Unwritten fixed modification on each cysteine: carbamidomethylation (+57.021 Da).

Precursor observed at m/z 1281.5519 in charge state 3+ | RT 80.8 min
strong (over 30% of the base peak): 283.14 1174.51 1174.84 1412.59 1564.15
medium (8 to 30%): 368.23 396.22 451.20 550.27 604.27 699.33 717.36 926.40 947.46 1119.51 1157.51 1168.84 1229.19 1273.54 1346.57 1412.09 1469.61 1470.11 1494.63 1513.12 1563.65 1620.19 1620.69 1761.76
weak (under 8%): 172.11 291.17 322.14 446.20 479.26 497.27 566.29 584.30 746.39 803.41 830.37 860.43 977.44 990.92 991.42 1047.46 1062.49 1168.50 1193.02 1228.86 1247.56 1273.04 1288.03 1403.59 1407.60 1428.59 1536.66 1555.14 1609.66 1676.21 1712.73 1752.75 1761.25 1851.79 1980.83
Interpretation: SAYPGQITSN(deam)MFCAGYLEGGKDSCQGDSGGPVVCSGK
Reliability: near certain
Formula: C159H244N44O59S4
Calculated monoisotopic mass: 3841.6328 Da
Precursor error: +0.3 ppm
Intensity explained: 91%
Protein: Serine protease 1 (PRSS1, P00760)
Residues: 173-209
Residues whose order the peaks leave open: S1-A2, G5-Q6, G15-Y16, G19-K21, P31-V32, S35-K37
Fragment annotation:
283.14 → internal-PGQ
291.17 → y3+
322.14 → b3+
396.22 → internal-PGQI
446.20 → internal-YPGQ
451.20 → y4+
497.27 → internal-PGQIT
550.27 → y5+
584.30 → internal-PGQITS
604.27 → b6+
717.36 → b7+
746.39 → y7+
803.41 → y8+
860.43 → y9+
926.40 → y19++
947.46 → y10+
990.92 → y20++
991.42 → y20++ M+1
1047.46 → y21++
1062.49 → y11+
1119.51 → y12+
1157.51 → y23++
1174.51 → y34+++
1174.84 → y34+++ M+1
1193.02 → y24++
1228.86 → y35+++
1229.19 → y35+++ M+1
1247.56 → y13+
1273.04 → y25++
1273.54 → y25++ M+1
1346.57 → y26++
1403.59 → y27-NH3++
1407.60 → y14+
1412.09 → y27++
1412.59 → y27++ M+1
1469.61 → y28++
1470.11 → y28++ M+1
1494.63 → y15+
1513.12 → y29++
1555.14 → y30-NH3++
1563.65 → y30++
1564.15 → y30++ M+1
1609.66 → y16+
1620.19 → y31++
1620.69 → y31++ M+1
1712.73 → y33++
1752.75 → y34-NH3++
1761.25 → y34++
1761.76 → y34++ M+1
1851.79 → y19+
1980.83 → y20+

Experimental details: This sample is of Homo sapiens origin. The proteins had been digested by trypsin. MS2 spectra: HCD, acquired on Orbitrap Fusion Lumos.